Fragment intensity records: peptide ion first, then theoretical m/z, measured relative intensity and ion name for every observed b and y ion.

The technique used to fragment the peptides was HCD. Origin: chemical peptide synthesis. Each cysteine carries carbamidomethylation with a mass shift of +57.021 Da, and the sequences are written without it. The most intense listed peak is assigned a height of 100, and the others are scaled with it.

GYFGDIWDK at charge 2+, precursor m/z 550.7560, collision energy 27
147.113,4 [y1]; 221.092,30 [b2]; 262.140,7 [y2];
368.160,4 [b3]; 425.182,1 [b4]; 440.714,34 [y7++];
448.219,12 [y3]; 561.303,10 [y4]; 653.293,1 [b6];
676.330,11 [y5]; 733.352,70 [y6]; 880.420,100 [y7]

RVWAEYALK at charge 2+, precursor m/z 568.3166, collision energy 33
147.113,77 [y1]; 256.177,2 [b2]; 260.197,45 [y2];
321.672,4 [b5++]; 331.234,13 [y3]; 403.203,6 [b6++];
438.722,6 [b7++]; 442.256,3 [b3]; 494.297,13 [y4];
513.293,9 [b4]; 623.340,2 [y5]; 642.336,82 [b5];
694.377,2 [y6]; 805.399,56 [b6]; 876.436,100 [b7];
880.456,3 [y7]; 979.525,2 [y8]; 989.520,35 [b8]

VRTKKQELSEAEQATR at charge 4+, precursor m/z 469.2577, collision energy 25
174.106,1 [y3++]; 175.119,8 [y1]; 238.135,6 [y4++];
276.167,19 [y2]; 302.656,3 [y5++]; 338.175,1 [y6++];
347.204,60 [y3]; 400.563,6 [b10+++]; 424.242,12 [b11+++];
446.212,4 [y8++]; 467.256,17 [b12+++]; 475.262,60 [y4];
492.303,4 [b8++]; 509.942,5 [b13+++]; 533.621,3 [b14+++];
535.819,9 [b9++]; 600.341,54 [b10++]; 604.305,10 [y5];
635.859,100 [b11++]; 700.381,49 [b12++]; 764.410,5 [b13++]

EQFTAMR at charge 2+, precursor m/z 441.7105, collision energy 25
175.119,12 [y1]; 239.626,2 [y4++]; 258.108,14 [b2];
306.159,22 [y2]; 313.160,10 [y5++]; 377.197,52 [y3];
478.244,69 [y4]; 625.313,100 [y5]; 753.371,2 [y6]

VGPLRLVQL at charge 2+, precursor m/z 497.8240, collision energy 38
132.102,30 [y1]; 157.097,17 [b2]; 254.150,2 [b3];
260.160,9 [y2]; 262.171,2 [b5++]; 318.713,8 [b6++];
419.779,2 [y7++]; 523.335,26 [b5]; 628.414,17 [y5];
636.419,50 [b6]; 735.488,39 [b7]; 741.498,16 [y6];
838.551,43 [y7]; 863.546,17 [b8]; 895.572,100 [y8]

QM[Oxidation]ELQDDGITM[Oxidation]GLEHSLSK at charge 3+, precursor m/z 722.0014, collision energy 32
147.113,22 [y1]; 234.145,48 [y2]; 276.101,10 [b2];
347.229,11 [y3]; 434.261,34 [y4]; 509.255,10 [y9++];
518.228,9 [b4]; 559.779,70 [y10++]; 571.320,44 [y5];
644.832,6 [y12++]; 700.362,41 [y6]; 702.345,20 [y13++];
759.859,46 [y14++]; 813.446,11 [y7]; 823.888,41 [y15++];
870.468,100 [y8]; 880.430,30 [y16++]; 933.362,22 [b8];
944.951,6 [y17++]; 1017.503,49 [y9]; 1018.469,20 [y18++];
1118.551,91 [y10]

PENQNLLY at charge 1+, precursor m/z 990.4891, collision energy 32
227.103,47 [b2]; 295.165,5 [y2]; 341.146,73 [b3];
469.204,88 [b4]; 583.247,81 [b5]; 696.331,100 [b6];
764.394,27 [y6]; 809.415,15 [b7]

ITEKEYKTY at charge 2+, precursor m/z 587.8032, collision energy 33
182.081,60 [y1]; 215.139,46 [b2]; 283.129,100 [y2];
344.182,4 [b3]; 411.224,25 [y3]; 416.216,17 [y6++];
446.742,8 [b7++]; 472.277,8 [b4]; 480.737,16 [y7++];
497.266,47 [b8++]; 531.261,90 [y8++]; 574.287,25 [y4];
601.319,49 [b5]; 703.330,29 [y5]; 764.383,43 [b6];
831.425,54 [y6]; 892.477,37 [b7]; 960.467,60 [y7];
993.525,6 [b8]; 1061.515,57 [y8]

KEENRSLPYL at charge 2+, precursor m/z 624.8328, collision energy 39
132.102,21 [y1]; 258.145,8 [b2]; 295.165,65 [y2];
329.169,3 [b5++]; 372.685,12 [b6++]; 387.187,3 [b3];
392.218,56 [y3]; 429.227,32 [b7++]; 477.754,32 [b8++];
501.230,4 [b4]; 505.302,3 [y4]; 559.285,4 [b9++];
657.331,22 [b5]; 744.363,49 [b6]; 748.435,8 [y6];
857.448,92 [b7]; 862.478,38 [y7]; 954.500,2 [b8];
991.521,71 [y8]; 1117.564,10 [b9]; 1120.563,100 [y9]

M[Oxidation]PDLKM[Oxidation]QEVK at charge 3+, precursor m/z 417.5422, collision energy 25
147.113,23 [y1]; 245.095,7 [b2]; 246.181,44 [y2];
301.154,1 [b5++]; 325.663,8 [y5++]; 360.122,12 [b3];
389.710,17 [y6++]; 438.701,2 [b7++]; 446.252,47 [y7++];
473.206,5 [b4]; 503.223,8 [b8++]; 503.282,8 [y4];
503.766,30 [y8++]; 552.292,100 [y9++]; 601.301,2 [b5];
650.318,14 [y5]; 778.413,3 [y6]; 891.497,2 [y7];
1005.438,1 [b8]; 1006.524,1 [y8]

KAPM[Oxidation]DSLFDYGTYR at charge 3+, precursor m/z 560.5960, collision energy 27
175.119,4 [y1]; 200.139,5 [b2]; 280.131,1 [b5++];
323.647,12 [b6++]; 330.161,14 [y5++]; 338.182,7 [y2];
380.189,4 [b7++]; 387.674,2 [y6++]; 439.230,15 [y3];
444.228,2 [b4]; 453.723,2 [b8++]; 461.209,10 [y7++];
496.251,100 [y4]; 511.237,6 [b9++]; 559.254,5 [b5];
592.768,2 [b10++]; 646.286,26 [b6]; 659.315,65 [y5];
740.824,3 [y12++]; 759.371,71 [b7]; 774.342,74 [y6];
776.343,3 [y13++]; 906.439,10 [b8]; 921.410,33 [y7];
1021.466,34 [b9]; 1034.494,2 [y8]

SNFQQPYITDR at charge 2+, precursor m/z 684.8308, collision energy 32
175.119,22 [y1]; 202.082,37 [b2]; 290.146,3 [y2];
349.151,17 [b3]; 391.194,13 [y3]; 477.209,5 [b4];
504.278,7 [y4]; 605.268,3 [b5]; 667.341,6 [y5];
764.394,100 [y6]; 865.384,3 [b7]; 892.452,28 [y7];
1020.511,15 [y8]; 1167.579,8 [y9]

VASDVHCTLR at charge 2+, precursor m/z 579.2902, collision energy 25
171.113,27 [b2]; 175.119,11 [y1]; 258.145,4 [b3];
288.203,3 [y2]; 343.674,13 [y5++]; 373.172,21 [b4];
389.251,7 [y3]; 393.208,21 [y6++]; 450.721,13 [y7++];
472.240,9 [b5]; 494.237,100 [y8++]; 529.756,64 [y9++];
549.281,33 [y4]; 609.299,11 [b6]; 686.340,58 [y5];
769.330,3 [b7]; 785.409,17 [y6]; 870.377,2 [b8];
900.436,12 [y7]; 983.461,4 [b9]; 987.468,43 [y8];
1058.505,7 [y9]

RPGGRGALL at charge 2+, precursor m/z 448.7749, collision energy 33
132.102,27 [y1]; 245.186,14 [y2]; 254.161,4 [b2];
262.656,14 [b5++]; 291.167,6 [b6++]; 326.686,12 [b7++];
368.204,6 [b4]; 370.724,35 [y8++]; 383.228,29 [b8++];
643.389,16 [y7]; 740.441,100 [y8]